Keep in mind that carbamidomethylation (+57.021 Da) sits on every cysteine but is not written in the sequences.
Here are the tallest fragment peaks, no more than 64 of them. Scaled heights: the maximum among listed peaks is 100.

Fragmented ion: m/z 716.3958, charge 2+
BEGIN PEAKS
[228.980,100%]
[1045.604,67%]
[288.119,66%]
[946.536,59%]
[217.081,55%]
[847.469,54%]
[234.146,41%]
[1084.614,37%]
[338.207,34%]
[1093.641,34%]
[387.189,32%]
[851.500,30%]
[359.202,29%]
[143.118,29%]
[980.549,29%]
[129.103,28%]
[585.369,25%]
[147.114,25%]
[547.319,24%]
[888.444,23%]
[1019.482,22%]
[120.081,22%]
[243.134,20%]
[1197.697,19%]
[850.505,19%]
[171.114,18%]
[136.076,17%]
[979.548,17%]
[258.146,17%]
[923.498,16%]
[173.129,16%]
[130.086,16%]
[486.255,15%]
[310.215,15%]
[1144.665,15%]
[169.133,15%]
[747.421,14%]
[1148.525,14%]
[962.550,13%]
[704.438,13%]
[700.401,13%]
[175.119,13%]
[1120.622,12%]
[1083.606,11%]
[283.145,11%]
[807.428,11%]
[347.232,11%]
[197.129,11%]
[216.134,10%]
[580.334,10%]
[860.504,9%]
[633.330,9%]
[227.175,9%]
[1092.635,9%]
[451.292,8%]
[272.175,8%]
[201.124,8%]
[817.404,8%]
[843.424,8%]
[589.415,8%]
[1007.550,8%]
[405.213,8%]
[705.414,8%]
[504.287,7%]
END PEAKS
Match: TDAVVVFDLLSPR
Probability: 0.99
Other possibilities: nothing close
Mods: none | Molecular formula: C65H106N16O20 | Precursor neutral mass: 1430.777 Da | Cleavage: one end was not made by the enzyme | Residues whose order the peaks leave open: T1-D2
Assignments:
| m/z | ion |
|---|---|
| 175.12 | y1 |
| 272.18 | y2 |
| 359.20 | y3 |
| 585.37 | y5 |
| 700.40 | y6 |
| 847.47 | y7 |
| 946.54 | y8 |
| 1045.60 | y9 |
| 1144.67 | y10 |
| 217.08 | b2 |
| 288.12 | b3 |
| 387.19 | b4 |
| 486.26 | b5 |
| 1197.70 | y11-H2O |
| 120.08 | imm(F) |

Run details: Sample conditions: organism: Metallosphaera javensis; material: whole cells; treatment: none (host monoculture). Cleaved with trypsin. Measured on Orbitrap Exploris 480 (HCD).